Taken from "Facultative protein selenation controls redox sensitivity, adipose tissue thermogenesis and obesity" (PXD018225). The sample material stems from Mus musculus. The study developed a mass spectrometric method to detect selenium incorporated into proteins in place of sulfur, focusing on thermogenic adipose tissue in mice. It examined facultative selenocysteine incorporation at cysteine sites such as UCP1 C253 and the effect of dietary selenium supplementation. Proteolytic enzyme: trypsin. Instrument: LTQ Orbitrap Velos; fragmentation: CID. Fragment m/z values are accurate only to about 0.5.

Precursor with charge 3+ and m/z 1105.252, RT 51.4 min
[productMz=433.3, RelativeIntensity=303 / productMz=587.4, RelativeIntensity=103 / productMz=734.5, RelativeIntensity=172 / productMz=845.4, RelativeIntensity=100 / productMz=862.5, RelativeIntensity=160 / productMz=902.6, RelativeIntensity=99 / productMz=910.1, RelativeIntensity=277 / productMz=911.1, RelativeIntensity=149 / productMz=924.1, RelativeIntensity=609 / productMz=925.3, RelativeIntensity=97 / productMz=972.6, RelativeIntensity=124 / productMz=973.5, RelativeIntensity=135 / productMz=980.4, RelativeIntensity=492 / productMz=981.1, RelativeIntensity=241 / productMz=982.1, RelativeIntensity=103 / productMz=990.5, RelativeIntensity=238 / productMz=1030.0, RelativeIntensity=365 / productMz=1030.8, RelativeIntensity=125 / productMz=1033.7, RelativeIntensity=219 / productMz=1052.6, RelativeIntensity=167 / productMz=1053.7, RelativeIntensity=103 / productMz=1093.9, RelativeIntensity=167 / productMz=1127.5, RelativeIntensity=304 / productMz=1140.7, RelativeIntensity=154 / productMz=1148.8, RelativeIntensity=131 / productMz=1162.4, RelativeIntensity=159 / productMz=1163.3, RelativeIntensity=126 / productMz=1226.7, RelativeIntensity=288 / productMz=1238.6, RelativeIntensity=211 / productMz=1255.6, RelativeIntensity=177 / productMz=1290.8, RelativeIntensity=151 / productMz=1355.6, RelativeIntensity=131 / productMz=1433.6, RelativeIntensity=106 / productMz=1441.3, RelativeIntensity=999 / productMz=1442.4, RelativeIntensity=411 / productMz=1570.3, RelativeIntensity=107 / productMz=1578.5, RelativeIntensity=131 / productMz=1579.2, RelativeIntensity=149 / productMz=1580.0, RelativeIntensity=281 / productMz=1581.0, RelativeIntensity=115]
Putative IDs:
* (tmt)-K(tmt)TETVC(nem)TFQD(-h2o)GALVQHQQWDGK(tmt) (45%)
* (tmt)-K(tmt)TETVC(nem)T(-h2o)FQDGALVQHQQWDGK(tmt) (15%)
* (tmt)-K(tmt)T(-h2o)ETVC(nem)TFQDGALVQHQQWDGK(tmt) (10%)
* (tmt)-K(tmt)TET(-h2o)VC(nem)TFQDGALVQHQQWDGK(tmt) (10%)
* none of these (20%)
Precursor neutral mass: 3312.734 Da
Fragment ions (top candidate):
b20++ 1441.3
b12++ 924.1
b13++ or b21+++ 980.4
b14++ 1030.0
y7 1127.5
y2 433.3
b17++ 1226.7
y21+++ 910.1
y6 990.5
y8-NH3 1238.6
y8 1255.6
y4 or y10++ 734.5
y5 862.5
b18++ 1290.8
y6-NH3 973.5
y21-NH3++ or y21-H2O++ 1355.6
y6-H2O 972.6
b1 587.4
y5-NH3 845.4